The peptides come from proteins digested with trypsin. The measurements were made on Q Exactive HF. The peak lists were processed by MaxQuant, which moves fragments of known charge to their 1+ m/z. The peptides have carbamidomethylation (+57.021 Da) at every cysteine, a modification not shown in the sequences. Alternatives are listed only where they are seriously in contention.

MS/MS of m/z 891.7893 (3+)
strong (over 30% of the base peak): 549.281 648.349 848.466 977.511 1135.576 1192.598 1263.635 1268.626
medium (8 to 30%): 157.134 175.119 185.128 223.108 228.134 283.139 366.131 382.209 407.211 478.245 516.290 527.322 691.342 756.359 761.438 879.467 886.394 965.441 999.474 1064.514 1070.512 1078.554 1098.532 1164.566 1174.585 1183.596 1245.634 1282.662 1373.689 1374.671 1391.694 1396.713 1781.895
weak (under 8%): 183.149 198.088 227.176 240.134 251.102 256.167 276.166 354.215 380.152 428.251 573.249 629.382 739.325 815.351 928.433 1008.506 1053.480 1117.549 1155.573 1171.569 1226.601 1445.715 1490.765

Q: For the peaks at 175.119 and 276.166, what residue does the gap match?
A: The gap is 101.047, which matches threonine (T), residue mass 101.048.

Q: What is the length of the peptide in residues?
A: Residue count: 27.

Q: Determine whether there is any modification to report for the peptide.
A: Nope.

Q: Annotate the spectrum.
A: 1192.598 y12, 1263.635 y13, 648.349 y6, 848.466 y8, 1135.576 y11, 549.281 y5, 977.511 y9, 1070.512 b11, 157.134 a2, 999.474 b10, 1183.596 b12, 1391.694 y14, 1078.554 y10, 761.438 y7, 478.245 y4, 185.128 b2, 1174.585 y12-18, 175.119 y1, 228.134 int. VQ, 1374.671 y14-17, 1373.689 y14-18, 407.211 y3, 1282.662 b13, 1245.634 y13-18, 756.359 b8, 276.166 y2, 256.167 b3, 739.325 b8-17, 428.251 int. KDAI, 1053.480 b11-17, 1490.765 y15

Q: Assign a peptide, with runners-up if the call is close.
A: AIAGNDDVKDAIVQAGGTESIVAAMTR
Conf.: very strong, 99%